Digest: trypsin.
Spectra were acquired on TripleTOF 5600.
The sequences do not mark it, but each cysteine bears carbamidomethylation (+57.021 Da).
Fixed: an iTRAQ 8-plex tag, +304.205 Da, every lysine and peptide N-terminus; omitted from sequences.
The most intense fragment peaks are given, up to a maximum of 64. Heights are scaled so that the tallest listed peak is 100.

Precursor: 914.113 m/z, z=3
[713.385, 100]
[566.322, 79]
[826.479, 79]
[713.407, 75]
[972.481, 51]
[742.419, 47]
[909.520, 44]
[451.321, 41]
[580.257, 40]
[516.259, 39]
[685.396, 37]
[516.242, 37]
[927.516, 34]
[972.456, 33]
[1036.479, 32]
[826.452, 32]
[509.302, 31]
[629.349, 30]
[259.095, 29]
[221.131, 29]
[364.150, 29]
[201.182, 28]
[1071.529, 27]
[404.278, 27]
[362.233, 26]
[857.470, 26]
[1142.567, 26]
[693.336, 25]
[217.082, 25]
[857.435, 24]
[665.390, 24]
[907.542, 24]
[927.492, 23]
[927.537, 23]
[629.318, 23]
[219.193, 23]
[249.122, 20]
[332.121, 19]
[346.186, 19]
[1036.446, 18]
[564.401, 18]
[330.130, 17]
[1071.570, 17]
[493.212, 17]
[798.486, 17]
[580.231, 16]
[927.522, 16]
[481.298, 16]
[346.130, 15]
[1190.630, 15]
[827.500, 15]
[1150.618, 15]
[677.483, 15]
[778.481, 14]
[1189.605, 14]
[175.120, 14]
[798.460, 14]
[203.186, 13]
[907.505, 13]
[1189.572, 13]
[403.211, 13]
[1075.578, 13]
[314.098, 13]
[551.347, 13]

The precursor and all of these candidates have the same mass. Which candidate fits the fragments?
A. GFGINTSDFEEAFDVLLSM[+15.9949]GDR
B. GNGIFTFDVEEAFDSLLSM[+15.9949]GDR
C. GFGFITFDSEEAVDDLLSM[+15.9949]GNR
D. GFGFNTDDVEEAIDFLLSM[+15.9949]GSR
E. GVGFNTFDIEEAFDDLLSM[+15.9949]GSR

Candidate C, GFGFITFDSEEAVDDLLSM[+15.9949]GNR. The counts of b and y ions that match are 4 for A, 2 for B, 13 for C, 5 for D and 4 for E.

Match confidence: 99%
Peaks accounted for: y1+ (175.120), internal EEA (330.130), y3+ (346.186), b1+ (362.233), internal TFD (364.150), y4+ (493.212), b2+ (509.302), b3+ (566.322), y5+ (580.257), a4+ (685.396), y6+ (693.336), b4+ (713.385), y7-CH4SO+ (742.419), b5+ (826.479), b6-H2O+ (909.520), b6+ (927.522), y9+ (1036.479), y11-NH3+ (1189.572), b8+ (1189.605)